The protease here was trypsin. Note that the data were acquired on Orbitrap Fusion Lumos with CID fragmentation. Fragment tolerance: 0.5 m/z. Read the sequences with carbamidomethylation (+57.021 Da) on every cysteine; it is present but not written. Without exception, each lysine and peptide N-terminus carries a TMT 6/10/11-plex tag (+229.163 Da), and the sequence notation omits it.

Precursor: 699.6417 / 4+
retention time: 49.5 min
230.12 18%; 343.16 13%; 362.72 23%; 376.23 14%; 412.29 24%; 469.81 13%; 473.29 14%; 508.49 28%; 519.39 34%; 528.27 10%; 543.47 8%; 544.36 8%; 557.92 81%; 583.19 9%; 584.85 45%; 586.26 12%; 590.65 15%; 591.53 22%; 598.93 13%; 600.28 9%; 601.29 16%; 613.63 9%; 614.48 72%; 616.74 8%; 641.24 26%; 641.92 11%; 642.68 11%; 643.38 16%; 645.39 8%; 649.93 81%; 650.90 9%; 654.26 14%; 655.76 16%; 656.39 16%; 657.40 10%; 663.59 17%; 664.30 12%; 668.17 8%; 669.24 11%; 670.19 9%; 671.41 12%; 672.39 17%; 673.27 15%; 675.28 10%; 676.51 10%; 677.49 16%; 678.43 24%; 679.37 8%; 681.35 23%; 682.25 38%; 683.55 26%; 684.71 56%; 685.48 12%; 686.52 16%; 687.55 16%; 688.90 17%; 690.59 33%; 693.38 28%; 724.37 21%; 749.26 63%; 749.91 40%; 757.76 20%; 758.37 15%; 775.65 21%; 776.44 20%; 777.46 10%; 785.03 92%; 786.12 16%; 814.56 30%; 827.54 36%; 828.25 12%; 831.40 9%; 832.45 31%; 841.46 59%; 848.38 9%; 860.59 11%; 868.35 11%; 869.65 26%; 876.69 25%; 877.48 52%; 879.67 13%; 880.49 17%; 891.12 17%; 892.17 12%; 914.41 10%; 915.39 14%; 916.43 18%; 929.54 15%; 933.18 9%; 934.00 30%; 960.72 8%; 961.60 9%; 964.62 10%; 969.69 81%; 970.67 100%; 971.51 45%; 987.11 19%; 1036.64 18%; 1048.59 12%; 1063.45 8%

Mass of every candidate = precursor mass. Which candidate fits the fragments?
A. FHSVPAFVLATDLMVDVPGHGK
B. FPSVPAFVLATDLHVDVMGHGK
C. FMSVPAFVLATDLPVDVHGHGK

A: FHSVPAFVLATDLMVDVPGHGK. The matched b and y ions number 27 for A, 6 for B and 4 for C.

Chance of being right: 0.99
Peak labels: 376.23 [y1], 724.37 [y5], 519.39 [y8++], 584.85 [y9++], 749.26 [y12++], 785.03 [y13++], 841.46 [y14++], 891.12 [y15++], 964.62 [y16++], 1048.59 [y18++], 601.29 [b3], 868.35 [b6], 508.49 [b7++], 557.92 [b8++], 614.48 [b9++], 649.93 [b10++], 814.56 [b13++], 929.54 [b15++], 987.11 [b16++], 1036.64 [b17++]